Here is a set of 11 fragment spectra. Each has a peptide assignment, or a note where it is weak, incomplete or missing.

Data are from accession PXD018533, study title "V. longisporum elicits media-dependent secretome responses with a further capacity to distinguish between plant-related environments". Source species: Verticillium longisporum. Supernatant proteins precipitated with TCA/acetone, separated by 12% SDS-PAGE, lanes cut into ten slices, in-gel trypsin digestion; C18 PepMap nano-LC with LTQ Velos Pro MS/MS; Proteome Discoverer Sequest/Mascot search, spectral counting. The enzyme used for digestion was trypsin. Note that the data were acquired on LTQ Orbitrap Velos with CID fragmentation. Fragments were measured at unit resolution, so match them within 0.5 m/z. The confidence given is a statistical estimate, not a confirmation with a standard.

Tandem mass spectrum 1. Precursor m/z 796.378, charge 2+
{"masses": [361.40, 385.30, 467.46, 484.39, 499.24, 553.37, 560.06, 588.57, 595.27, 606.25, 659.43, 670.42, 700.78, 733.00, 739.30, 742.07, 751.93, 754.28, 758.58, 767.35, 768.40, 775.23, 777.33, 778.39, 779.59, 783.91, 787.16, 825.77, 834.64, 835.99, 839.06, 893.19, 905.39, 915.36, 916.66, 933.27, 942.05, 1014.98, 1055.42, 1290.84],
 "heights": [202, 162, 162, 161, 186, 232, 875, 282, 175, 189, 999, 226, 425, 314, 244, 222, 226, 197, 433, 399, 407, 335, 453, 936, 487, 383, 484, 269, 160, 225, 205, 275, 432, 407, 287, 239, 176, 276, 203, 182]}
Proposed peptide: NAN(deam)GDDVFVVQAWR (confidence 95%)
Marked peaks: 361.40 [y_2]; 659.43 [y_5]; 758.58 [y_6]; 905.39 [y_7]; 739.30 [y_13++]; 933.27 [b_9]; 915.36 [b_9-H2O]; 787.16 [precursor-H2O++]

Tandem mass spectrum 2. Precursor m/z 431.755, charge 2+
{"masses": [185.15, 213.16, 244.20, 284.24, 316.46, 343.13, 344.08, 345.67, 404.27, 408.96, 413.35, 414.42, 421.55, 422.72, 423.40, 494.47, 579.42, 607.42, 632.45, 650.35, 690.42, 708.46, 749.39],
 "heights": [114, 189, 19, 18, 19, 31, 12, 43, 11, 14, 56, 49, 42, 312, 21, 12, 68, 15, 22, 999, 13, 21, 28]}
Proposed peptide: IVATW(diox)IK (confidence 45%) / IVATW(diox)LK (confidence 45%)
Leucine and isoleucine cannot be told apart here.
Marked peaks for the leading candidate: 579.42 [y_4]; 650.35 [y_5]; 749.39 [y_6]; 213.16 [b_2]; 284.24 [b_3]; 632.45 [y_5-H2O]; 185.15 [a_2]; 422.72 [precursor-H2O++]

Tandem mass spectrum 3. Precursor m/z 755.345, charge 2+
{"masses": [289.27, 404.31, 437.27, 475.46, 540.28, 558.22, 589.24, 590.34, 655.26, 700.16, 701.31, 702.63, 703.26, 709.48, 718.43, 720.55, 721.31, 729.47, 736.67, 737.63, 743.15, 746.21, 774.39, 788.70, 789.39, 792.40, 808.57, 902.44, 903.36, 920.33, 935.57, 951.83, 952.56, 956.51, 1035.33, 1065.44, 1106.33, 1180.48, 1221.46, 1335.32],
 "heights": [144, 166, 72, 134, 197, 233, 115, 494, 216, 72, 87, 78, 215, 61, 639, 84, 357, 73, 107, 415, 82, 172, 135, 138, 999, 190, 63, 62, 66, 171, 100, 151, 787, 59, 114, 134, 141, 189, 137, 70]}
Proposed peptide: SLQ(deam)DLYAQDAN(deam)NR (confidence 90%) / SLQ(deam)DLYAQDANN(deam)R (confidence 5%)
These differ only in where the modification sits.
Marked peaks for the leading candidate: 289.27 [y_2]; 404.31 [y_3]; 475.46 [y_4]; 590.34 [y_5]; 718.43 [y_6]; 789.39 [y_7]; 952.56 [y_8]; 1065.44 [y_9]; 1180.48 [y_10]; 655.26 [y_11++]; 558.22 [b_5]; 721.31 [b_6]; 792.40 [b_7]; 920.33 [b_8]; 1035.33 [b_9]; 1106.33 [b_10]; 1221.46 [b_11]; 1335.32 [b_12]; 700.16 [y_6-H2O]; 701.31 [y_6-NH3]; 540.28 [b_5-H2O]; 703.26 [b_6-H2O]; 774.39 [b_7-H2O]; 902.44 [b_8-H2O]; 903.36 [b_8-NH3]; 746.21 [precursor-H2O++]

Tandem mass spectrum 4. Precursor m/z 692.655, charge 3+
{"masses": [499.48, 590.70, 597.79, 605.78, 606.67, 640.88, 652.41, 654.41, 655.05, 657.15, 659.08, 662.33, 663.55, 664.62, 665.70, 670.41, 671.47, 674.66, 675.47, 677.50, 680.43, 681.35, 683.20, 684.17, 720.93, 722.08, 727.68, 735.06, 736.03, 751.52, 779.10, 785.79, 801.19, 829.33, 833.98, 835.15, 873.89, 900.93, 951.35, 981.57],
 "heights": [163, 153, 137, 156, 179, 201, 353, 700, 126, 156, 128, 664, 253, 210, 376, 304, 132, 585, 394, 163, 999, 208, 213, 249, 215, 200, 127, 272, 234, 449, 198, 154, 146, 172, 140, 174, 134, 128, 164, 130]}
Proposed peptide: none found

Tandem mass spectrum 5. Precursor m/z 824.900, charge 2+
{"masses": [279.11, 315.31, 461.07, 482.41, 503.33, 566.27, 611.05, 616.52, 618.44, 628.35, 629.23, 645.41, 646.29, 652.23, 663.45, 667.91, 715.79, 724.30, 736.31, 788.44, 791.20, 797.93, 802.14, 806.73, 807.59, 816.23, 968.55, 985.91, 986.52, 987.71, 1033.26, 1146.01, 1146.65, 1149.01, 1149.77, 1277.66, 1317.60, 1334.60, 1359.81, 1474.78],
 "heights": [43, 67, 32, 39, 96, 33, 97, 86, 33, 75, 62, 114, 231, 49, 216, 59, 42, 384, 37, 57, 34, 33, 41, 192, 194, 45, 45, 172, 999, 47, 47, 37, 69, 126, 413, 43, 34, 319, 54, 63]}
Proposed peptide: NSIGQYPTGN(deam)INVDR (confidence 95%)
Marked peaks: 503.33 [y_4]; 616.52 [y_5]; 788.44 [y_7]; 986.52 [y_9]; 1149.77 [y_10]; 1277.66 [y_11]; 1334.60 [y_12]; 667.91 [y_12++]; 724.30 [y_13++]; 315.31 [b_3]; 663.45 [b_6]; 1146.65 [b_11]; 1359.81 [b_13]; 1474.78 [b_14]; 968.55 [y_9-H2O]; 1317.60 [y_12-NH3]; 482.41 [b_5-H2O]; 645.41 [b_6-H2O]; 646.29 [b_6-NH3]; 816.23 [precursor-H2O++]; 987.71 [y_9 isotope]

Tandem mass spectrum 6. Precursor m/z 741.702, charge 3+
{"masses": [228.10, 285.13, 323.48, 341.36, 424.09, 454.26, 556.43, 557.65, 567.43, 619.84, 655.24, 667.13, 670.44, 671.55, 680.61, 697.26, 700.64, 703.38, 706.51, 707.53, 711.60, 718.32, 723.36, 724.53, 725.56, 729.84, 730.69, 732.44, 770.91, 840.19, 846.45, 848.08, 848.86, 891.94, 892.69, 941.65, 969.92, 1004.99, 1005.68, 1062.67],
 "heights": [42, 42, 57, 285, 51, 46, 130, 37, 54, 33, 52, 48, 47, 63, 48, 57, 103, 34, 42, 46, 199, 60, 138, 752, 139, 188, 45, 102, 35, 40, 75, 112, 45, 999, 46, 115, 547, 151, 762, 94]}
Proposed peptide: VNAGVSSQ(deam)GLYHYPATITDTK (confidence 75%) / other (confidence 25%)
Marked peaks: 846.45 [y_8]; 655.24 [y_11++]; 711.60 [y_12++]; 891.94 [y_16++]; 941.65 [y_17++]; 969.92 [y_18++]; 1005.68 [y_19++]; 1062.67 [y_20++]; 285.13 [b_3]; 732.44 [y_7-NH3]

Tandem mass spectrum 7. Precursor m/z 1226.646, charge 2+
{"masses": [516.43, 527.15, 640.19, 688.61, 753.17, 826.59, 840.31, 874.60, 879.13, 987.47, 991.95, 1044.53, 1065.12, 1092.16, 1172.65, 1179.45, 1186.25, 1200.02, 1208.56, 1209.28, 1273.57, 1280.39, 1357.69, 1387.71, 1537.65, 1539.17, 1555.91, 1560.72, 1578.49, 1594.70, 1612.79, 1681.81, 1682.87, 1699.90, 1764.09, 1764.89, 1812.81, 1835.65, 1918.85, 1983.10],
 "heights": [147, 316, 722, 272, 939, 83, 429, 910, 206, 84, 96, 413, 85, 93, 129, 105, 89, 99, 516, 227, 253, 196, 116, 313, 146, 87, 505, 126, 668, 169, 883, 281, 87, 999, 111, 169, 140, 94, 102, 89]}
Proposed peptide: (fo)-IQEAGLISGPANTQGIWATDLLR (confidence 90%)
Marked peaks: 516.43 [y_4]; 688.61 [y_6]; 874.60 [y_7]; 987.47 [y_8]; 1044.53 [y_9]; 1172.65 [y_10]; 1273.57 [y_11]; 1387.71 [y_12]; 1555.91 [y_14]; 1612.79 [y_15]; 1699.90 [y_16]; 1812.81 [y_17]; 1983.10 [y_19]; 991.95 [y_19++]; 1092.16 [y_21++]; 527.15 [b_5]; 640.19 [b_6]; 753.17 [b_7]; 840.31 [b_8]; 1179.45 [b_12]; 1280.39 [b_13]; 1578.49 [b_16]; 1764.89 [b_17]; 1835.65 [b_18]; 1537.65 [y_14-H2O]; 1594.70 [y_15-H2O]; 1681.81 [y_16-H2O]; 1560.72 [b_16-H2O]; 1918.85 [b_19-H2O]; 1682.87 [y_16-H2O isotope]

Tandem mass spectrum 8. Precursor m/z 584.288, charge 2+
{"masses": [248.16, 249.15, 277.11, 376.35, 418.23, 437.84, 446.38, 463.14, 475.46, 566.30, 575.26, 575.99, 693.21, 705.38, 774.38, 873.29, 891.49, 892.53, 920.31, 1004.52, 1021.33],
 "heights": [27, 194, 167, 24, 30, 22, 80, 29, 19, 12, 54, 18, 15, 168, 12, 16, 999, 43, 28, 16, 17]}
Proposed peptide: YLWDDVQTK (confidence 99%)
Marked peaks: 248.16 [y_2]; 376.35 [y_3]; 705.38 [y_6]; 891.49 [y_7]; 446.38 [y_7++]; 277.11 [b_2]; 463.14 [b_3]; 693.21 [b_5]; 920.31 [b_7]; 774.38 [b_6-H2O]; 249.15 [a_2]; 575.26 [precursor-H2O++]; 892.53 [y_7 isotope]

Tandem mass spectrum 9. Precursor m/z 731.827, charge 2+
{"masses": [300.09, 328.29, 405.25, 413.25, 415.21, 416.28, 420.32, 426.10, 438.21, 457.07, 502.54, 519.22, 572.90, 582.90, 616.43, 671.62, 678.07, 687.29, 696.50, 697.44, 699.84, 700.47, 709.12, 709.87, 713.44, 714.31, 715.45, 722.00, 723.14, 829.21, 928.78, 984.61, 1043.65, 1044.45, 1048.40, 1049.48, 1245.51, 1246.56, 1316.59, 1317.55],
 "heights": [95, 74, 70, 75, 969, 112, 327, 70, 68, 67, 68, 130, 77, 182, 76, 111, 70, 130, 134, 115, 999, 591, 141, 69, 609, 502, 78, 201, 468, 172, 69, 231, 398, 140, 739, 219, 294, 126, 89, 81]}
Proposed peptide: (fo)-RDDPM(ox)AVVDSDAK (confidence 75%) / other (confidence 25%)
Marked peaks: 420.32 [y_4]; 1048.40 [y_10]; 300.09 [b_2]; 415.21 [b_3]; 829.21 [b_7]; 1043.65 [b_9]; 1245.51 [b_11]; 1316.59 [b_12]; 616.43 [y_6-H2O]; 723.14 [precursor-H2O++]; 416.28 [b_3 isotope]; 1049.48 [y_10 isotope]; 1246.56 [b_11 isotope]; 1317.55 [b_12 isotope]

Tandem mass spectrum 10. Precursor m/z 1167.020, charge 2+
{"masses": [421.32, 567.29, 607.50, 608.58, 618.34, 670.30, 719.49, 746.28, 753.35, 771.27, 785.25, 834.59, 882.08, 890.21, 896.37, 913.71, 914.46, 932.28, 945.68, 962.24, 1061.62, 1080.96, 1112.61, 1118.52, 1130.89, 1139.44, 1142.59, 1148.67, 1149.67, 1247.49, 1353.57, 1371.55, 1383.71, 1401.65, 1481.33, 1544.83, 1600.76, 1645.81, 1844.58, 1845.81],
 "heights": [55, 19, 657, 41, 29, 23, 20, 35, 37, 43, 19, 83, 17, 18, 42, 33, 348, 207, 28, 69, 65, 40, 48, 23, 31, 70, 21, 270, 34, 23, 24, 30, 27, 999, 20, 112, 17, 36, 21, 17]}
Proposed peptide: ATWEAETE(me)PGADVQTDEQWR (confidence 90%)
Marked peaks: 618.34 [y_4]; 834.59 [y_6]; 962.24 [y_7]; 1061.62 [y_8]; 1247.49 [y_10]; 1401.65 [y_12]; 1544.83 [y_13]; 1645.81 [y_14]; 1080.96 [y_18++]; 932.28 [b_8]; 1371.55 [b_13]; 1600.76 [b_15]; 1844.58 [b_17]; 1383.71 [y_12-H2O]; 670.30 [b_6-H2O]; 771.27 [b_7-H2O]; 914.46 [b_8-H2O]; 1139.44 [b_11-H2O]; 1353.57 [b_13-H2O]

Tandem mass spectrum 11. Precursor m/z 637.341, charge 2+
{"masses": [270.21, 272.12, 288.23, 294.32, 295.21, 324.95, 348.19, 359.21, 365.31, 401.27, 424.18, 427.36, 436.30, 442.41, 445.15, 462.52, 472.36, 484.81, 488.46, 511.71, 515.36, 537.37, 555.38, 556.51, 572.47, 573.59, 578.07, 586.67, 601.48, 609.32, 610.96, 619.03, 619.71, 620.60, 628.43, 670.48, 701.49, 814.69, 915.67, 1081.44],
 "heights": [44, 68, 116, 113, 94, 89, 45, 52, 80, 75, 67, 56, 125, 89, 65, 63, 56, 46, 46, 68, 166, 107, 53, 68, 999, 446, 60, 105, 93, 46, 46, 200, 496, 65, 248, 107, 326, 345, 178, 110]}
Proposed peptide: Q(deam)GTATLDANLLR (confidence 95%)
Marked peaks: 401.27 [y_3]; 515.36 [y_4]; 586.67 [y_5]; 701.49 [y_6]; 814.69 [y_7]; 915.67 [y_8]; 359.21 [b_4]; 442.41 [b_5-H2O]; 555.38 [b_6-H2O]; 556.51 [b_6-NH3]; 670.48 [b_7-H2O]; 288.23 [b_3 or y_2]; 628.43 [precursor-H2O++]